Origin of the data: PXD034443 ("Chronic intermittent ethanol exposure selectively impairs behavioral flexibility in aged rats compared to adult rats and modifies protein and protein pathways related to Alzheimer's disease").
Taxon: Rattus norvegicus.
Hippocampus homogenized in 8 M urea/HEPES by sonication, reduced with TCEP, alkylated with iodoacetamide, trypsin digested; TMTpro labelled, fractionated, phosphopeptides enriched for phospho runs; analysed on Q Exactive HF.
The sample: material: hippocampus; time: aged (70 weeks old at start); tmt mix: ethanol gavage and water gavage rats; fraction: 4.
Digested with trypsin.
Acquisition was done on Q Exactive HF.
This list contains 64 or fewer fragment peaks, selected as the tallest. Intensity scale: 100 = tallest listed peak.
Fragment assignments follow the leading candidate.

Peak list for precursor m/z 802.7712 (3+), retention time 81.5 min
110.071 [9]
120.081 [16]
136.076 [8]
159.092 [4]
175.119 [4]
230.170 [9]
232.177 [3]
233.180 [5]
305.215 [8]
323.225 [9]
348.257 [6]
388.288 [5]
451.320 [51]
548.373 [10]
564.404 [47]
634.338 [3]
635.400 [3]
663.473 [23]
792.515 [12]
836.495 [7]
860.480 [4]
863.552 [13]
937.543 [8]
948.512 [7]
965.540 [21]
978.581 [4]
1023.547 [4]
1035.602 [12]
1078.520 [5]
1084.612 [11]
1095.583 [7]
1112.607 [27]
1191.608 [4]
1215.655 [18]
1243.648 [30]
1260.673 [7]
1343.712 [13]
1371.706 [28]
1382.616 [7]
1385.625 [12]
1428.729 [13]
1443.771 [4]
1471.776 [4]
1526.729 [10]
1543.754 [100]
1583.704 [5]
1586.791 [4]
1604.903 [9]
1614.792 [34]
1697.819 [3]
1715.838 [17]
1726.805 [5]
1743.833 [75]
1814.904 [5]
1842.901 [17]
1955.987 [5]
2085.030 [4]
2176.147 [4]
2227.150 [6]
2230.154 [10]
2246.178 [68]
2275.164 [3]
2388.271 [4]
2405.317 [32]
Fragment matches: 451.320: y1 +K[TMTpro] | 564.404: y2 +L | 663.473: y3 +V | 792.515: y4 +E | 863.552: y5 +A | 978.581: y6 +D | 1035.602: y7 +G | 836.495: b4 | 965.540: b5 +E | 1112.607: b6 +F | 1243.648: b7 +M | 1371.706: b8 +Q | 1428.729: b9 +G | 1543.754: b10 +D | 1614.792: b11 +A | 1743.833: b12 +E | 1842.901: b13 +V | 1955.987: b14 +L | 948.512: b5-NH3 | 1095.583: b6-NH3 | 1526.729: b10-NH3 | 1726.805: b12-NH3 | 937.543: a5 | 1084.612: a6 | 1215.655: a7 | 1343.712: a8 | 1586.791: a11 | 1715.838: a12 | 1814.904: a13 | 120.081: imm. F | 305.215: whole tag
Candidate: [TMTpro]-RVFEEFMQGDAEVLK[TMTpro]
How sure: 0.99
Modifications: a TMTpro tag on the N-terminus and a TMTpro tag on K15 | Theoretical neutral mass: 2405.2910 Da | Precursor mass error: +0.3 ppm | Matched intensity: 70% | Bond coverage: 11 of 14 | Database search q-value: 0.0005 | Protein: Inositol-trisphosphate 3-kinase A (Itpka, P17105) | Position in protein: 355-369 | Residues the ladder does not order: R1-E4